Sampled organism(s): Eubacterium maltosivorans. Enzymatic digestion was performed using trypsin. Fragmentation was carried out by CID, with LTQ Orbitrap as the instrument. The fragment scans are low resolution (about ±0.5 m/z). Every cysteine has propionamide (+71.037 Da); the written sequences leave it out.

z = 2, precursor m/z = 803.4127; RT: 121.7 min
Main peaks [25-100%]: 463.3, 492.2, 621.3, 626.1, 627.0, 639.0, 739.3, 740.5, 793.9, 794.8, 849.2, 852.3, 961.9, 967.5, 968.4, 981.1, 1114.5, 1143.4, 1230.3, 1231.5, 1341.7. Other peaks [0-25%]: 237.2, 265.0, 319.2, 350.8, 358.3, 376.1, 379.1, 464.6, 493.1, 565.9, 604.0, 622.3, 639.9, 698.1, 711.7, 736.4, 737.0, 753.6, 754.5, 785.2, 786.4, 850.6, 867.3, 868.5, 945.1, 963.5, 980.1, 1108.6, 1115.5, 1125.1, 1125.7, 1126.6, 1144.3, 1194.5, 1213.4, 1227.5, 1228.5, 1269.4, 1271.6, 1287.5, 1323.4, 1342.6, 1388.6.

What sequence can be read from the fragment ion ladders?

Precursor m/z = 803.4127, charge = 2+, neutral mass = 1604.811 Da.

y ladder, read from the C-terminal end, beginning with water plus a proton (19.018):
y? 319.2: +300.2 = possibly H + Y, or N + W
y? 376.1: +56.9 = G
y? 463.3: +87.2 = S
y? 626.1: +162.8 = Y
y? 739.3: +113.2 = L/I
y? 852.3: +113.0 = L/I
y? 967.5: +115.2 = D
y? 1114.5: +147.0 = F
y? 1227.5: +113.0 = L/I
y? 1341.7: +114.2 = N
Last y -> MH+ (whole peptide): 264.1 = possibly T + Y

Reading from the N-terminal end, the b series starts at a proton (1.007):
b2 265.0: +264.0 = possibly T + Y
b3 379.1: +114.1 = N
b4 492.2: +113.1 = L/I
b5 639.0: +146.8 = F
b7 867.3: +228.3 = possibly D + L/I, or E + V, or M + P, or N + N
b9 1143.4: +276.1 = possibly E + F, or E + M(+15.99), or L/I + Y
b10 1230.3: +86.9 = S
b11 1287.5: +57.2 = G
b12 1388.6: +101.1 = T
From the final b ion to the whole peptide (MH+ minus water): 199.2 = possibly A + K/Q

The steps fix {264.0}NLFDLLYSGT{199.2}, where a mass stands for residues that they leave open. Read L as L or I.

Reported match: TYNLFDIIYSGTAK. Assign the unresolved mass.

- TY: calculated 264.111, observed 264.0
- AK: calculated 199.132, observed 199.2
Whole peptide: calculated 1604.809 Da, measured 1604.811.

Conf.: 99%
Identified fragments: [(265.0, "b2"), (319.2, "y3"), (350.8, "a3"), (376.1, "y4"), (379.1, "b3"), (463.3, "y5"), (492.2, "b4"), (493.1, "b4 iso1"), (621.3, "b5-H2O"), (626.1, "y6"), (627.0, "y6 iso1"), (639.0, "b5"), (639.9, "b5 iso1"), (736.4, "b6-H2O"), (737.0, "b6-NH3"), (739.3, "y7"), (740.5, "y7 iso1"), (849.2, "b7-H2O"), (852.3, "y8"), (867.3, "b7"), (963.5, "b8-NH3"), (967.5, "y9"), (968.4, "y9 iso1"), (1114.5, "y10"), (1115.5, "y10 iso1"), (1126.6, "b9-NH3"), (1143.4, "b9"), (1144.3, "b9 iso1"), (1213.4, "b10-NH3"), (1227.5, "y11"), (1228.5, "y11 iso1"), (1230.3, "b10"), (1231.5, "b10 iso1"), (1269.4, "b11-H2O"), (1287.5, "b11"), (1341.7, "y12"), (1342.6, "y12 iso1"), (1388.6, "b12")]